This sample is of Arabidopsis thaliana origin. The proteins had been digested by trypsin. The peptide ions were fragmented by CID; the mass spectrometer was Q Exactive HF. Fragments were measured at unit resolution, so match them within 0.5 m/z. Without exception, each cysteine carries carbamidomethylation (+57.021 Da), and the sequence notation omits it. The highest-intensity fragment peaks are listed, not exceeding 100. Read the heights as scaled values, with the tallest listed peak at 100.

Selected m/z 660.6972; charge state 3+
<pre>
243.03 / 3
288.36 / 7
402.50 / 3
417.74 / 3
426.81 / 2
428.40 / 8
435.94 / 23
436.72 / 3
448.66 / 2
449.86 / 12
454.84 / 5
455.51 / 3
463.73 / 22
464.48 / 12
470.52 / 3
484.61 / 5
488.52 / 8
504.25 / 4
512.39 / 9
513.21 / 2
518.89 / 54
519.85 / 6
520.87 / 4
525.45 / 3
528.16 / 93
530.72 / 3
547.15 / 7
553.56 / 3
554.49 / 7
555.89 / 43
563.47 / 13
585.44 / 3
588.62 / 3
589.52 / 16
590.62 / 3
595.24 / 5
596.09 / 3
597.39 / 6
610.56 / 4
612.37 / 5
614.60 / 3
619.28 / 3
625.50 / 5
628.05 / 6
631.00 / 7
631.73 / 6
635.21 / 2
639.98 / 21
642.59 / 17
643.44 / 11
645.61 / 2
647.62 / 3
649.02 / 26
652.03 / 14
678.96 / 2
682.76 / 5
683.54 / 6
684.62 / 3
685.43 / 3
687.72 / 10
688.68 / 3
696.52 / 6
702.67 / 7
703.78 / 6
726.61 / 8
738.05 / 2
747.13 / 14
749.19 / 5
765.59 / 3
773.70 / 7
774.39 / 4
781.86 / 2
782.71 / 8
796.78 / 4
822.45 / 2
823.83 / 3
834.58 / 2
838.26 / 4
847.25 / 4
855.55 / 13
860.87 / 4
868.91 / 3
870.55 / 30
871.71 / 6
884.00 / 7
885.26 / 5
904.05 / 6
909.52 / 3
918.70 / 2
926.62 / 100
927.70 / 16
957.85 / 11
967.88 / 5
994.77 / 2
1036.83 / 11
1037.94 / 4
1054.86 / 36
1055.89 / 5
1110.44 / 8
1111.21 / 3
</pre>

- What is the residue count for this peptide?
  Residue count: 18.

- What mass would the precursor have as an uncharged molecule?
  Applying (m/z − 1.00728) × 3 yields 1979.070 Da.

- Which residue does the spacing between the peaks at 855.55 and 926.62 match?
  Spacing 71.07 -> alanine (A), residue mass 71.04.

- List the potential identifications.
  NQKLLEEAPSPALTAELR (confidence 99%)

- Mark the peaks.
  - 288.36: y2+
- 435.94: y8++
- 488.52: y4+
- 512.39: b9++
- 528.16: y10++
- 555.89: b10++
- 563.47: y11++
- 589.52: y5+
- 590.62: y5+ 13C
- 639.98: b12++
- 687.72: b13-H2O++
- 702.67: y6+
- 726.61: b6+
- 747.13: b14++
- 782.71: b15++
- 855.55: b7+
- 870.55: y8+
- 871.71: y8+ 13C
- 926.62: b8+
- 927.70: b8+ 13C
- 957.85: y9+
- 1054.86: y10+
- 1055.89: y10+ 13C

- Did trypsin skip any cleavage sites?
  Missed cleavage count: 1; located after K3.

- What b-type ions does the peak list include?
  b6, b7, b8, b9, b10, b12, b14 and b15.